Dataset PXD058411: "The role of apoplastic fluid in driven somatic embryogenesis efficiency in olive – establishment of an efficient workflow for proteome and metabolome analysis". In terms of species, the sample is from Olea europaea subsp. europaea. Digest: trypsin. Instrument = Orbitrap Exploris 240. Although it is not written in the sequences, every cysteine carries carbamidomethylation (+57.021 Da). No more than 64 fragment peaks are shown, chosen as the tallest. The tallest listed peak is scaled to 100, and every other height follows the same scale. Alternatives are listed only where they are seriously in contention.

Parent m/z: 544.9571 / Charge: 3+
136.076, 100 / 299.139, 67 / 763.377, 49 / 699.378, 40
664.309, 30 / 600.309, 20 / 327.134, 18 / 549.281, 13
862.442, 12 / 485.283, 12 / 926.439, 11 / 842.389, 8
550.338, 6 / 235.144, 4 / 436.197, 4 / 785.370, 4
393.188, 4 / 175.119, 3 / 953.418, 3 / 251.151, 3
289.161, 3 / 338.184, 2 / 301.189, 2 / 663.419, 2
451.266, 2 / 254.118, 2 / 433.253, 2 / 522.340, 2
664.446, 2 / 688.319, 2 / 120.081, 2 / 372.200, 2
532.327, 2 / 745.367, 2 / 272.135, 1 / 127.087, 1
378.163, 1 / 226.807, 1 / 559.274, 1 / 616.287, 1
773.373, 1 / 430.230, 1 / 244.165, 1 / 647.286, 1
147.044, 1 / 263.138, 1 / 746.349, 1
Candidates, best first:
1) LHSIVIQGPEEEGPK: 0.90
PTMs: none
Calculated mass: 1631.8519 Da
Mass error: -1.5 ppm
Share of listed intensity explained: 10%
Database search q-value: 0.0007
Measured neutral mass: 1631.849 Da
Stretches of unproven order: L1-H2, P14-K15
Annotated peaks:
* 244.165 = y2 +PK
* 301.189 = y3 +G
* 430.230 = y4 +E
* 559.274 = y5 +E
* 688.319 = y6 +E
* 785.370 = y7 +P
* 393.188 = y7²⁺
* 842.389 = y8 +G
* 251.151 = b2 +LH
* 338.184 = b3 +S
* 451.266 = b4 +I
* 550.338 = b5 +V
* 663.419 = b6 +I
* 953.418 = y9-NH3
* 433.253 = b4-H2O
* 532.327 = b5-H2O
* 522.340 = a5
Further peaks fit a co-eluting peptide: YYVDLM[+15.9949]NR (2+, m/z 545.26): y1 175.119, y2 289.161, b2 327.134, y3 436.197, y4 549.281, y5 664.309, y6 763.377, y7 926.439